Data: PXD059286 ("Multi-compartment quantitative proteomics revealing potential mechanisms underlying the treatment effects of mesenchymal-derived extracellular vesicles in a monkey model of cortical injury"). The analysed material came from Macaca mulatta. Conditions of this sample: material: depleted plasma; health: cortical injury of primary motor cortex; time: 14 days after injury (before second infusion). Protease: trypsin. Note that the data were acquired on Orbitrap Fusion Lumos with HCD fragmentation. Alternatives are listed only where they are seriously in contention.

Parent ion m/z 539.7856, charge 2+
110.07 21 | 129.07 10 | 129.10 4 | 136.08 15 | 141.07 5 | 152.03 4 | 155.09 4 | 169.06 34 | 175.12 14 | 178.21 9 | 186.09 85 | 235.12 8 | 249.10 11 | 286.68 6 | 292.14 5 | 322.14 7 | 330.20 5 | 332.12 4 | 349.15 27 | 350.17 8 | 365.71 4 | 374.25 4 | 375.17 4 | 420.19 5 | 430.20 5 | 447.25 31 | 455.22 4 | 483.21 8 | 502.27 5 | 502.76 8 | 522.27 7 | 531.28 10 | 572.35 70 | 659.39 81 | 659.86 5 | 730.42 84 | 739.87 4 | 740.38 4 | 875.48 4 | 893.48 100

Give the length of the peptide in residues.
It has 10 residues.

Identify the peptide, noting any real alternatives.
GQYASPTAKR
Conf.: secure, 99%
Alternatives: none

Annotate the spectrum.
175.12 y1, 374.25 y3, 572.35 y5, 286.68 y5^2, 659.39 y6, 330.20 y6^2, 730.42 y7, 365.71 y7^2, 893.48 y8, 447.25 y8^2, 186.09 b2, 349.15 b3, 420.19 b4, 875.48 y8-H2O, 502.27 y9-H2O^2, 502.76 y9-NH3^2, 169.06 b2-NH3, 332.12 b3-NH3, 531.28 prec-NH3^2, 322.14 int YAS, 136.08 immonium Y

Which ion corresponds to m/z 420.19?
The m/z 420.19 peak is b4, meaning the first 4 residues (GQYA), charge 1+.